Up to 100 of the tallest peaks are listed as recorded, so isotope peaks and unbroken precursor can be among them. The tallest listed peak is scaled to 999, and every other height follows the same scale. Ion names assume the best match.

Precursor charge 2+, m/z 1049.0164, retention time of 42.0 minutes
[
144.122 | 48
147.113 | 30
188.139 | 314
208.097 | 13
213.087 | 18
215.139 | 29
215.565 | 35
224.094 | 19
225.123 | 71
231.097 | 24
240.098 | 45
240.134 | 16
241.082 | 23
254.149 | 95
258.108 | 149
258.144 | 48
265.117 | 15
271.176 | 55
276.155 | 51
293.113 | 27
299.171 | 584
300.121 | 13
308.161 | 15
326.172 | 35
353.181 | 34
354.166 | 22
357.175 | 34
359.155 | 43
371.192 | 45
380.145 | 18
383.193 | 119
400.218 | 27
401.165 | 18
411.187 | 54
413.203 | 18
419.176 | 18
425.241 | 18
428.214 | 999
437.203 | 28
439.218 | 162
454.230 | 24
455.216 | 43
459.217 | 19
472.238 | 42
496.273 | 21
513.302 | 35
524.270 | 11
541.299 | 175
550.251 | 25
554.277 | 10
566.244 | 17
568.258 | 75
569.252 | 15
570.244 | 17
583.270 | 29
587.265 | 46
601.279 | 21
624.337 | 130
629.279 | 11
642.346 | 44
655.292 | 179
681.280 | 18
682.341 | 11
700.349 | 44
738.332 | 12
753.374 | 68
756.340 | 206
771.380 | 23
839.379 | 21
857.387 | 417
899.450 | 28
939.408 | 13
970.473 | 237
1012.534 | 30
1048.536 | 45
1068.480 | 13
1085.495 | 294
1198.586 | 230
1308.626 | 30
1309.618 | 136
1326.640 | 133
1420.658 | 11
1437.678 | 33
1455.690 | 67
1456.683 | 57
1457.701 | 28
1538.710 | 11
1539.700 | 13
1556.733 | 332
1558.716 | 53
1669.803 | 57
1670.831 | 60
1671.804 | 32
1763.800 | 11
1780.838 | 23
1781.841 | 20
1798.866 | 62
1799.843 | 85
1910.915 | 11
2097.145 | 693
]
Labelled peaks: 147.113 y1, 276.155 y2, 439.218 y3, 568.258 y4, 655.292 y5, 756.340 y6, 857.387 y7, 970.473 y8, 1085.495 y9, 1198.586 y10, 1326.640 y11, 1455.690 y12, 1556.733 y13, 1669.803 y14, 1798.866 y15, 299.171 b2, 428.214 b3, 541.299 b4, 642.346 b5, 771.380 b6, 899.450 b7, 1012.534 b8, 258.144 y2-H2O, 550.251 y4-H2O, 738.332 y6-H2O, 839.379 y7-H2O, 1068.480 y9-NH3, 1308.626 y11-H2O, 1309.618 y11-NH3, 1437.678 y12-H2O, 1538.710 y13-H2O, 1539.700 y13-NH3, 1780.838 y15-H2O, 411.187 b3-NH3, 524.270 b4-NH3, 624.337 b5-H2O, 753.374 b6-H2O, 271.176 a2, 400.218 a3, 513.302 a4, 213.087 internal TE-H2O, 215.139 internal IT, 231.097 internal TE, 240.098 internal QE-H2O, 258.108 internal QE, 265.117 internal EY-CO, 293.113 internal EY, 353.181 internal QEI-H2O, 357.175 internal QLD, 359.155 internal TEQ, 371.192 internal QEI, 380.145 internal SEY, 419.176 internal TTSE, 472.238 internal QEIT, 1456.683 y12 13C, 1781.841 y15-H2O 13C
Suggested sequence: (cam)-IQEITEQLDITTSEYEK (confidence 65%) or something unlisted (confidence 35%)

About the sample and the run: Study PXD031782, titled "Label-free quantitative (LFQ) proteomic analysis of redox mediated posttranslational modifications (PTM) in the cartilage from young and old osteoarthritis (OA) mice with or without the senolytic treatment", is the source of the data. organism=Mus musculus. Sample conditions: strain: C57BL/6; material: knee joint cartilage; health: osteoarthritis (anterior cruciate ligament transection). Digestion of the proteins employed trypsin. MS/MS acquired on Q Exactive HF.